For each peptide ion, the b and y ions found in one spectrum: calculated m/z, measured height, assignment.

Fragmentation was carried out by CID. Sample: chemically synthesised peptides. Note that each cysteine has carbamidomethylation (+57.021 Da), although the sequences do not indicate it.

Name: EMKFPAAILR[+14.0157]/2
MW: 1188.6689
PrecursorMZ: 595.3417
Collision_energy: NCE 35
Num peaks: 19
189.13 3 y1
302.22 3 y2
327.72 1 y6 2+
389.19 6 b3
401.25 4 y7 2+
415.30 3 y3
444.74 2 b8 2+
465.30 18 y8 2+
486.34 3 y4
501.28 3 b9 2+
530.82 27 y9 2+
536.25 24 b4
557.38 4 y5
654.43 100 y6
704.34 1 b6
801.50 33 y7
888.46 2 b8
929.59 4 y8
1001.55 2 b9

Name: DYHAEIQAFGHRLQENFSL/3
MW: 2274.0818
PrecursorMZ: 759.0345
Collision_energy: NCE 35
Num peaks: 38
219.13 2 y2
366.20 2 y3
416.16 13 b3
429.19 1 b7 2+
480.25 3 y4
487.19 8 b4
503.77 2 y8 2+
538.25 4 b9 2+
566.76 2 b10 2+
572.30 2 y9 2+
600.81 2 y10 2+
609.29 5 y5
616.24 12 b5
635.29 5 b11 2+
674.34 6 y11 2+
709.86 100 y12 2+
713.34 17 b12 2+
729.32 5 b6
737.35 9 y6
769.88 8 b13 2+
773.89 4 y13 2+
830.43 7 y14 2+
833.91 16 b14 2+
850.43 5 y7
857.38 6 b7
894.96 26 y15 2+
898.43 34 b15 2+
928.42 6 b8
930.47 71 y16 2+
955.45 52 b16 2+
999.00 20 y17 2+
1006.53 9 y8
1028.98 67 b17 2+
1072.50 25 b18 2+
1075.48 2 b9
1132.51 3 b10
1200.61 6 y10
1347.68 2 y11

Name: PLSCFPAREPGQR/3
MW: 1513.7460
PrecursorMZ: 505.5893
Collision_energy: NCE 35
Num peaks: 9
211.14 5 b2
298.18 1 b3
455.75 4 y8 2+
457.25 5 y4
458.21 2 b4
529.76 5 b9 2+
609.30 8 y10 2+
652.81 100 y11 2+
709.35 26 y12 2+

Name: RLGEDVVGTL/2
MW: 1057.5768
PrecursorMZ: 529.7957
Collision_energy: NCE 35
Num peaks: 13
233.15 6 y2
290.17 15 y3
385.21 2 b7 2+
389.24 14 y4
413.72 3 b8 2+
456.26 2 b4
464.25 100 b9 2+
488.31 2 y5
571.28 2 b5
670.35 23 b6
769.42 43 b7
826.44 12 b8
927.49 16 b9

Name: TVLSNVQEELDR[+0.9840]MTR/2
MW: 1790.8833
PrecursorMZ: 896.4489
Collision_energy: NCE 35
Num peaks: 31
276.17 11 y2
314.21 6 b3
401.24 4 b4
407.21 39 y3
515.28 5 b5
525.75 2 y8 2+
564.29 29 y4
589.78 1 y9 2+
614.35 24 b6
679.32 51 y5
696.33 4 y11 2+
739.85 21 y12 2+
742.41 12 b7
758.87 2 b13 2+
792.40 32 y6
796.39 100 y13 2+
845.93 4 y14 2+
871.45 16 b8
921.45 35 y7
1000.49 10 b9
1050.49 39 y8
1113.58 19 b10
1178.55 76 y9
1228.61 21 b11
1277.62 19 y10
1385.69 24 b12
1391.66 19 y11
1478.69 21 y12
1516.73 11 b13
1591.77 3 y13
1617.78 6 b14

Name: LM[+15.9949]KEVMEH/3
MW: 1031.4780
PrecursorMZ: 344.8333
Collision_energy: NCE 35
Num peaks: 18
156.08 16 y1
208.58 4 y3 2+
258.12 5 y4 2+
259.64 8 b4 2+
261.13 7 b2
285.12 8 y2
309.17 21 b5 2+
322.64 6 y5 2+
374.69 2 b6 2+
386.69 38 y6 2+
389.22 4 b3
416.16 53 y3
439.21 4 b7 2+
460.20 100 y7 2+
515.23 12 y4
518.26 6 b4
617.33 2 b5
644.27 2 y5

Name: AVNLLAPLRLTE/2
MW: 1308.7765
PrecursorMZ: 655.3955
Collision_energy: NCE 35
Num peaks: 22
249.11 3 y2
285.16 6 b3
362.19 2 y3
398.24 16 b4
474.80 2 b9 2+
511.32 34 b5
518.29 7 y4
531.35 6 b10 2+
570.34 8 y10 2+
581.87 49 b11 2+
582.36 88 b6
619.88 3 y11 2+
631.38 4 y5
728.43 100 y6
792.50 4 b8
799.47 77 y7
912.55 25 y8
948.60 9 b9
1025.64 3 y9
1061.68 11 b10
1139.68 2 y10
1162.73 8 b11

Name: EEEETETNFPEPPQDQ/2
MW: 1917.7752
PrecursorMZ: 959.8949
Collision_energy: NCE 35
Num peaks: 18
388.14 2 b3
487.21 4 y4
517.18 2 b4
584.27 100 y5
618.23 4 b5
713.31 4 y6
747.27 19 b6
810.36 78 y7
848.32 7 b7
1071.47 11 y9
1109.43 51 b9
1172.52 37 y10
1206.48 2 b10
1301.56 3 y11
1335.52 64 b11
1402.61 5 y12
1657.69 2 b14
1772.71 2 b15

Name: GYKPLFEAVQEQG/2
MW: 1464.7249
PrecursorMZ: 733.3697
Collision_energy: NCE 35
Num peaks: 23
333.14 8 y3
349.19 10 b3
453.74 1 b8 2+
461.20 28 y4
503.27 2 b9 2+
559.32 19 b5
560.27 20 y5
567.30 3 b10 2+
623.33 29 y11 2+
631.30 29 y6
695.85 57 b12 2+
704.86 6 y12 2+
706.39 34 b6
760.35 15 y7
835.43 39 b7
906.47 23 b8
907.42 28 y8
1005.54 70 b9
1020.50 2 y9
1117.55 100 y10
1133.60 36 b10
1245.65 6 y11
1262.64 36 b11

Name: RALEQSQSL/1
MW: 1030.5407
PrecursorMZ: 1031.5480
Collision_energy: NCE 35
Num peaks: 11
341.23 17 b3
434.22 3 y4
470.27 100 b4
562.28 2 y5
598.33 22 b5
685.36 26 b6
691.33 1 y6
804.41 4 y7
813.42 28 b7
875.45 5 y8
900.45 48 b8

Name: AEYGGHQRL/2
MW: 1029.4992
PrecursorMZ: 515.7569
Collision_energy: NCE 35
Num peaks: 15
201.09 5 b2
288.20 5 y2
305.67 2 y5 2+
334.19 5 y6 2+
364.15 2 b3
416.26 100 y3
450.21 26 b8 2+
478.19 1 b5
480.24 3 y8 2+
553.32 8 y4
610.34 6 y5
615.25 9 b6
667.36 21 y6
743.31 3 b7
830.43 15 y7